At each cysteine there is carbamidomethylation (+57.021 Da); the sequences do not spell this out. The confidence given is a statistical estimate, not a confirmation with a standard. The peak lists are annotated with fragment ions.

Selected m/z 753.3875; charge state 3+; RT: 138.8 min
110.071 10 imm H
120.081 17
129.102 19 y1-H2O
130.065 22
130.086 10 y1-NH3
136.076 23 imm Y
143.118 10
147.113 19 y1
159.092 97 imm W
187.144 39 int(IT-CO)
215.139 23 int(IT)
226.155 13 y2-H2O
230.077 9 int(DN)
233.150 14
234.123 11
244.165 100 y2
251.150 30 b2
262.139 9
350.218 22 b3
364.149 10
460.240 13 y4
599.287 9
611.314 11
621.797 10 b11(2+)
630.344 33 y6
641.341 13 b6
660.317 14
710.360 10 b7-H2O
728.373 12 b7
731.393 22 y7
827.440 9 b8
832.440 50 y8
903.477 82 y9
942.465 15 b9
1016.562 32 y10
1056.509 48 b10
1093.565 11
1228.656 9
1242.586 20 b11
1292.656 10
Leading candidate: LHVGYASVDNWLATTGITDPK, 50% / IHVGYASVDNWLATTGITDPK, 50%

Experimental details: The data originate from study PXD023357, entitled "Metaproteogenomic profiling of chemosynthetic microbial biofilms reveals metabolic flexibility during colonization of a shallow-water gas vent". Sample conditions: organism: microbial mat metagenome (Epsilon- and Gammaproteobacteria); material: filamentous microbial biofilm; setting: shallow-water marine gas vent, about 3 m depth; extract: total protein, Laemmli buffer and urea, in-gel trypsin digest; method: label-free nanoLC-MS/MS, C18, Q Exactive HF, data-dependent acquisition. Proteins were subjected to digestion with trypsin.